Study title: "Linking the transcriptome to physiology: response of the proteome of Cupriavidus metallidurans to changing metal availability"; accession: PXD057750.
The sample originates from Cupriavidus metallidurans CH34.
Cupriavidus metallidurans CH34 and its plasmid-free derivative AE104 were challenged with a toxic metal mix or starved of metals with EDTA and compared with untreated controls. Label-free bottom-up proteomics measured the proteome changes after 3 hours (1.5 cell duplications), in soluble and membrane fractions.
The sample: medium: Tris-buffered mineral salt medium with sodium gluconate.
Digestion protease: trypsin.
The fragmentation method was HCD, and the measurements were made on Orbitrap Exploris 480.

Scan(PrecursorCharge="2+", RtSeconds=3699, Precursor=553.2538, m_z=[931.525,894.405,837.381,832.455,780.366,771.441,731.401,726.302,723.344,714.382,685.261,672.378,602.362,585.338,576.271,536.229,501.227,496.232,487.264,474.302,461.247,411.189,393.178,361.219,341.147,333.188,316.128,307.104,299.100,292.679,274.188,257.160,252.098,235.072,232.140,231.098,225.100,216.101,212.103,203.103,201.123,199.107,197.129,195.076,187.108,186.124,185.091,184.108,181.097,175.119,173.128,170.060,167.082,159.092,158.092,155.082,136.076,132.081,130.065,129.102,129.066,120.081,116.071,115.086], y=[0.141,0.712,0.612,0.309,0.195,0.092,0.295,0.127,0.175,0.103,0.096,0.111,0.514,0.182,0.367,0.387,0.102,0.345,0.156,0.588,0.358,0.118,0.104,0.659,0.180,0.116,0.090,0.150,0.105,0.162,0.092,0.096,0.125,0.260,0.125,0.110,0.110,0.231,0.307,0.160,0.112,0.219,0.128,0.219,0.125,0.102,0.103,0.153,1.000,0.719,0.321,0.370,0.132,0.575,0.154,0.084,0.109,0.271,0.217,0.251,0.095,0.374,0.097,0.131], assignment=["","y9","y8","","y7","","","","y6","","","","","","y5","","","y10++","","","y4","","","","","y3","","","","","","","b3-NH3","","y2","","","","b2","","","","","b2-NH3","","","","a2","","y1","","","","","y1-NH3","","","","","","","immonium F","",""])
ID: NPGGGFDQTGR [0.99]
Modifications: none
Elemental formula: C45H68N16O17
Calculated mass: 1104.4948 Da
Mass error: -1.6 ppm
Explained intensity: 33%
Bond coverage: 10 of 10
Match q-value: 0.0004
Measured neutral mass: 1104.493 Da
Cleavage: one end was not made by the enzyme
Stretches of unproven order: none